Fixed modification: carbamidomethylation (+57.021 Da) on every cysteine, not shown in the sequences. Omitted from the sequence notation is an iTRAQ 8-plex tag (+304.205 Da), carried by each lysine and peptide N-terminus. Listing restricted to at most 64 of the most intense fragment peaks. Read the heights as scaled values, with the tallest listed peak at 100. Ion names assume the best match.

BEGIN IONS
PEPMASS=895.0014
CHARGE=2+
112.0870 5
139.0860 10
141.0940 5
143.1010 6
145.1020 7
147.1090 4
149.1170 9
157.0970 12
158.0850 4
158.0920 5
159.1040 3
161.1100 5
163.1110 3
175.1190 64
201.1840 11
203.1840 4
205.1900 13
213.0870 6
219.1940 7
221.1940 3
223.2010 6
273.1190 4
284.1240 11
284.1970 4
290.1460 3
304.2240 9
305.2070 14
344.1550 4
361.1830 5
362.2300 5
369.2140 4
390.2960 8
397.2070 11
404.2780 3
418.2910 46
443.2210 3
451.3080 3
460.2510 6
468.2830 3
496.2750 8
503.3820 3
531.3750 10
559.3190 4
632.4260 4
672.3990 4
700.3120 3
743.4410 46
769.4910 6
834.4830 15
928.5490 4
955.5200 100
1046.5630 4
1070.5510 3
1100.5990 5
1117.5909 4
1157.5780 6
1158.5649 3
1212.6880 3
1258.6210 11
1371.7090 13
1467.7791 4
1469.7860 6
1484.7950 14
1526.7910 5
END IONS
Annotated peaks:
y1 +R	175.1190
y2 +D	290.1460
y3 +A	361.1830
y4 +V	460.2510
y5 +V	559.3190
y6 +L	672.3990
y7 +A	743.4410
y9 +PD	955.5200
y10 +D	1070.5510
y11 +S	1157.5780
y12 +T	1258.6210
y13 +L	1371.7090
b1 +L	418.2910
b2 +L	531.3750
b3 +T	632.4260
b5 +SD	834.4830
b7 +PD	1046.5630
b8 +A	1117.5909
y1-NH3	158.0920
y2-NH3	273.1190
y3-NH3	344.1550
y4-NH3	443.2210
b9-H2O	1212.6880
a1	390.2960
a2	503.3820
int. DP	213.0870
int. PDA	284.1240
int. ALV	284.1970
int. PDAL	397.2070
int. PDALV	496.2750
Imm-R-NH3	112.0870
Sequence: LLTSDPDALVVADR (0.99)
Mods: only the fixed ones | Chemical formula: C71[13C]7H133N20[15N]O26 | Monoisotopic mass: 1787.9936 Da | Protein match: Tetrapyrrole methylase domain-containing protein (PTTT1_LOCUS13957, A0A8J9T9G2) | Species: Phaeodactylum tricornutum | Precursor neutral mass: 1787.988 Da

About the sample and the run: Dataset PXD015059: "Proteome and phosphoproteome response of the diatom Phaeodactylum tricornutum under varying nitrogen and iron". Species sampled: Phaeodactylum tricornutum. Recorded for this sample: material: cells. The digest was prepared with trypsin. Acquired on LTQ Orbitrap Velos.